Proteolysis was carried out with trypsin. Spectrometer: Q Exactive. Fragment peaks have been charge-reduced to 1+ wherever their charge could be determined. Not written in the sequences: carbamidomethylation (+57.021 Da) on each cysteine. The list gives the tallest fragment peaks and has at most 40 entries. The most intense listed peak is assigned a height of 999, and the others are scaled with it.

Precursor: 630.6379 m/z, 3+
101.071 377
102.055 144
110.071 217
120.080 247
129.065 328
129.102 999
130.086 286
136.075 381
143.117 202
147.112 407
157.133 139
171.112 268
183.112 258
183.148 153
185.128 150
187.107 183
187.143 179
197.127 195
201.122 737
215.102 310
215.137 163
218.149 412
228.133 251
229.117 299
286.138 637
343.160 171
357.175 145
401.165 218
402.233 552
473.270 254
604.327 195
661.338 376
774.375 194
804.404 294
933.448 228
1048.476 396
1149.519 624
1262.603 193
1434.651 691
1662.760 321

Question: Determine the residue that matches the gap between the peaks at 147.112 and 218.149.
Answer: Gap: 71.037 | Match: alanine (A) | Residue mass: 71.037

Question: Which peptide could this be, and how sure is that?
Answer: GAVDLGDLTDEAEKEEAK (0.99)

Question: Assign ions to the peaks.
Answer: 147.112 (y1) | 218.149 (y2) | 604.327 (y5) | 804.404 (y7) | 933.448 (y8) | 1048.476 (y9) | 1149.519 (y10) | 1262.603 (y11) | 1434.651 (y13) | 774.375 (y14++) | 1662.760 (y15) | 129.065 (b2) | 228.133 (b3) | 343.160 (b4) | 129.102 (y1-H2O) | 130.086 (y1-NH3) | 201.122 (y2-NH3) | 101.071 (a2) | 143.117 (internal AV-CO) | 171.112 (internal AV) | 187.107 (internal VD-CO) | 187.143 (internal LT-CO) | 197.127 (internal LT-H2O) | 215.102 (internal VD) | 215.137 (internal LT) | 229.117 (internal DL) | 286.138 (internal AVD) | 401.165 (internal DLGD) | 102.055 (Imm-E)

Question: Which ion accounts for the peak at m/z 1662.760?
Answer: m/z 1662.760: y15, the last 15 residues (DLGDLTDEAEKEEAK), charge 1+.

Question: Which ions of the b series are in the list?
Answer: b2, b3 and b4.